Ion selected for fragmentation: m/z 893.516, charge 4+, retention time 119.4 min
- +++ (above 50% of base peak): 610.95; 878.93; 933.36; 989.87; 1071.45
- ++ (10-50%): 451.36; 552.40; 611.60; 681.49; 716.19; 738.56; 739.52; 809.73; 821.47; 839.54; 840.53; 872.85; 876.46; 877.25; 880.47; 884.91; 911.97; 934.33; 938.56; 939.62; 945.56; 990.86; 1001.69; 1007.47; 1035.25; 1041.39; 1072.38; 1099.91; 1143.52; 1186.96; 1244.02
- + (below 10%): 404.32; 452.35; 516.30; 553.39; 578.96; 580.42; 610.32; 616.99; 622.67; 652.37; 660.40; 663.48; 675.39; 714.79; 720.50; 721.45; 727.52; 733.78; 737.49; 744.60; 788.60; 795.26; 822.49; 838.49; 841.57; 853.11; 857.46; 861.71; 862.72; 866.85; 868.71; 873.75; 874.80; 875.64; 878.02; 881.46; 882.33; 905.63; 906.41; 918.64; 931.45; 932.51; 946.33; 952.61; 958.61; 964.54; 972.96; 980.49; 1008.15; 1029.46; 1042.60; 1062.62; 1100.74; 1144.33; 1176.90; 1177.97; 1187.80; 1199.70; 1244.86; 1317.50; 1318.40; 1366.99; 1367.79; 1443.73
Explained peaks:
b14^2 or y17^2 1071.45
b13^2 989.87
b6^2 610.95
b12^2 933.36
y2 552.40
y5 839.54
y4 738.56
y1 451.36
b15^2 1099.91
b16^2 1143.52
b8^2 or y11^2 716.19
y5 isotope 840.53
b11^2 876.46
y3 681.49
y5-H2O 821.47
b17^2 1186.96
b18^2 1244.02
y6 938.56
y4 isotope 739.52
b10^2 795.26
y2 isotope 553.39
y4-H2O 720.50
b19^2 1317.50
b20^2 1366.99
b5 788.60
y1 isotope 452.35
y3-H2O 663.48
b4 675.39
y8 1199.70
Proposed sequence: (tmtpro)-GLSLLK(tmtpro)PLGTYILYGSSNM(ox)VTGETK(tmtpro) (near certain)
Formula: C143[13C]21H271N31[15N]6O47S
Monoisotopic mass: 3570.0200 Da
Explained intensity: 47%
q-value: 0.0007
Precursor neutral mass: 3570.035 Da
Residues the ladder does not order: G1-L4, P7-T10, Y14-G15

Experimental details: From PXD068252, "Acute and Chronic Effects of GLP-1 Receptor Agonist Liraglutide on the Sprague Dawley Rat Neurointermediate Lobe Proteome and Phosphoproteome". Source species: Rattus norvegicus. Recorded for this sample: material: neurointermediate lobe of pituitary; strain: Sprague Dawley; fraction: 12. The proteins were cleaved with trypsin. For these measurements the instrument was Orbitrap Fusion Lumos and fragmentation was done by CID. The fragment scans are low resolution (about ±0.5 m/z).